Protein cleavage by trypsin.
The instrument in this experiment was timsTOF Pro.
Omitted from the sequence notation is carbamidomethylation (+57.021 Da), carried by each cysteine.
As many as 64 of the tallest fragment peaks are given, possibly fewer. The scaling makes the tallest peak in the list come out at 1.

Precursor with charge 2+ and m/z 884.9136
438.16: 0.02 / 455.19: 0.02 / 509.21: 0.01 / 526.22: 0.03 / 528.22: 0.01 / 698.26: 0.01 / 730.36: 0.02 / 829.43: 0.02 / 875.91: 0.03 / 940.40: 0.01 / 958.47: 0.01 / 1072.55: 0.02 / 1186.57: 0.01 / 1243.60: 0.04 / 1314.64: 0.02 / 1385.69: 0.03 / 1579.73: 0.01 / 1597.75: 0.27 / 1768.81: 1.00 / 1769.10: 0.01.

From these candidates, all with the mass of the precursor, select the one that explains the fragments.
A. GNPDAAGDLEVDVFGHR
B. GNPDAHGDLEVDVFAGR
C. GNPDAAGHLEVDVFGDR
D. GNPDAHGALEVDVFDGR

The answer is GNPDAAGDLEVDVFGHR, option A.

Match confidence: very strong, 99%
Ions assigned:
- y6, 730.36
- y7, 829.43
- y8, 958.47
- y10, 1186.57
- y11, 1243.60
- y12, 1314.64
- y13, 1385.69
- y15, 1597.75
- b5, 455.19
- b6, 526.22
- b8, 698.26
- b10, 940.40
- y15-18, 1579.73
- b5-17, 438.16
- b6-17, 509.21
- prec-18(2+), 875.91
- prec, 1768.81